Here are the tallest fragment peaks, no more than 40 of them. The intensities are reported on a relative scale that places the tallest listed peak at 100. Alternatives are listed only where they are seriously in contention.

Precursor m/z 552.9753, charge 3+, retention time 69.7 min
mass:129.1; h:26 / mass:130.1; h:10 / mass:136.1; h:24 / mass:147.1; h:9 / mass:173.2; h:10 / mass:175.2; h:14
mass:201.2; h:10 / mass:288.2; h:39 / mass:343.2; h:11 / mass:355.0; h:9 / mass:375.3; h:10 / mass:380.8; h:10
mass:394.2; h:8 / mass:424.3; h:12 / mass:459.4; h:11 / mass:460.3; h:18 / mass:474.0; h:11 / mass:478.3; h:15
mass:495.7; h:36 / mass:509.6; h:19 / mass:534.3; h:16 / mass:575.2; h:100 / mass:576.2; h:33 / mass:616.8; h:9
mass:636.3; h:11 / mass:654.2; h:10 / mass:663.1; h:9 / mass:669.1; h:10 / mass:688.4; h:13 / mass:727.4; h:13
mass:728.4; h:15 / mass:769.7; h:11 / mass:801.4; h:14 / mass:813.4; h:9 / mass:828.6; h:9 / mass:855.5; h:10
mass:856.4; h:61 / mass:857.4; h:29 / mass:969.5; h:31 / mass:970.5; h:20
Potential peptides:
- QRLTVEEILPCLSR	0.99
Molecular formula: C71H125N21O22S; Share of listed intensity explained: 53%; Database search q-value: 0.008; Neutral mass: 1655.904 Da; Residues whose order the peaks leave open: Q1-E6, L12-S13
What each peak is: 575.2 = y5, 856.4 = b7, 288.2 = y5++, 576.2 = y5 13C, 969.5 = b8, 857.4 = b7 13C, 970.5 = b8 13C, 478.3 = y4, 175.2 = y1, 801.4 = y7, 688.4 = y6, 727.4 = b6, 375.3 = y3

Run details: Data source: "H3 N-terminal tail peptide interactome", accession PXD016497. Organism of origin: Xenopus laevis. Sample conditions: material: egg extract; extract: biotinylated H3.3 N-terminal tail peptide pull-down, streptavidin beads. The peptides result from digestion with trypsin. The measurements used Orbitrap Fusion as the mass spectrometer and HCD for fragmentation. Fragment tolerance: 0.5 m/z.